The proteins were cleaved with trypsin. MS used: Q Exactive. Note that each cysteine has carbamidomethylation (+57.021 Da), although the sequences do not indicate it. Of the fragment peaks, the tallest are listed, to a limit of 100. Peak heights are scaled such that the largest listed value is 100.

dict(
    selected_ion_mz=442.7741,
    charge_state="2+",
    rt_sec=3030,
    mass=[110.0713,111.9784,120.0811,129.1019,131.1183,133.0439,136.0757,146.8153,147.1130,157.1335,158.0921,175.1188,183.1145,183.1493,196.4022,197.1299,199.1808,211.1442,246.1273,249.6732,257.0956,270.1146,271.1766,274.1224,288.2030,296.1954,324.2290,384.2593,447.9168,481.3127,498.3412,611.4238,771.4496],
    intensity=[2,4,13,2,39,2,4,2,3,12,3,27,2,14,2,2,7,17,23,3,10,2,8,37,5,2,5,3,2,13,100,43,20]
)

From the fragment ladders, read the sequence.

A precursor at m/z 442.7741 with charge 2+ means a neutral mass of 883.534 Da.

The y-ion series, read from the C-terminus, with a start of 19.018 (water plus a proton):
y1 175.1188: +156.1010 = R
y2 288.2030: +113.0842 = L/I
y4 498.3412: +210.1382 = maybe L/I + P; order not shown
y5 611.4238: +113.0826 = L/I
y6 771.4496: +160.0258 = C(+57.02)
Mass difference, last y ion to MH+: 113.09 = L/I

The steps fix LCL<gap 210.1382>LR, where a mass stands for residues that they leave open. L is written for L/I.

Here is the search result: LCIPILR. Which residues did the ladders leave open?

PI accounts for the 210.1382 gap (calc. 210.137).
The whole peptide comes to 883.531 Da, against 883.534 measured.

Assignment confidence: almost certain, 99%
Peak annotations: 175.1188 y(1), 288.2030 y(2), 498.3412 y(4), 249.6732 y(4) 2+, 611.4238 y(5), 771.4496 y(6), 274.1224 b(2), 158.0921 y(1)-NH3, 271.1766 y(2)-NH3, 384.2593 y(3)-NH3, 481.3127 y(4)-NH3, 246.1273 a(2), 183.1493 internal-IP-CO, 211.1442 internal-IP, 324.2290 internal-IPI, 133.0439 Imm-C(cam)